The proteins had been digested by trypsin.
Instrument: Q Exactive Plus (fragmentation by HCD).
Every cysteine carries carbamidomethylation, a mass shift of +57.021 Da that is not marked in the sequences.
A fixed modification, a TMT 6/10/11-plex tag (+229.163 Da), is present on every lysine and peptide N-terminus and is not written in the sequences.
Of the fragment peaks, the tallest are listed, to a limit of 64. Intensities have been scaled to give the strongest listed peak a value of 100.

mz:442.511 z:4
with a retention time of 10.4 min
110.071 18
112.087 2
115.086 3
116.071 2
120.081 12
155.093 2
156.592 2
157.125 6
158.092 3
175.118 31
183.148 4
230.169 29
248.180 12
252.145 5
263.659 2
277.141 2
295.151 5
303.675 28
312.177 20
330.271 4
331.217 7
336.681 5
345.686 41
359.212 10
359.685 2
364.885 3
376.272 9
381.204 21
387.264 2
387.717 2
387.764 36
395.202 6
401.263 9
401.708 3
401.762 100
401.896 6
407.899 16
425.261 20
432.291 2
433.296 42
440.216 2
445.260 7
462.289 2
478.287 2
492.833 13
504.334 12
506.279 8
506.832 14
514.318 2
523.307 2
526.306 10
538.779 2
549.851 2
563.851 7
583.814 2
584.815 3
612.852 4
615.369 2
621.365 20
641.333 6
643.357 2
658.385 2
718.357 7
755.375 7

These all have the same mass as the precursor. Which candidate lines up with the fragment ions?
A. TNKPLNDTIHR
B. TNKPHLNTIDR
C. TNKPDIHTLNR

Result: A, TNKPLNDTIHR.

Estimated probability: 0.99
Fragment matches: 175.118: y1 | 312.177: y2 | 156.592: y2++ | 425.261: y3 | 526.306: y4 | 263.659: y4++ | 641.333: y5 | 755.375: y6 | 331.217: b1 | 445.260: b2 | 401.762: b3++ | 506.832: b5++ | 563.851: b6++ | 621.365: b7++ | 158.092: y1-NH3 | 295.151: y2-NH3 | 612.852: b7-NH3++ | 440.216: int(PLND) | 110.071: imm H | 112.087: imm R-NH3 | 230.169: whole tag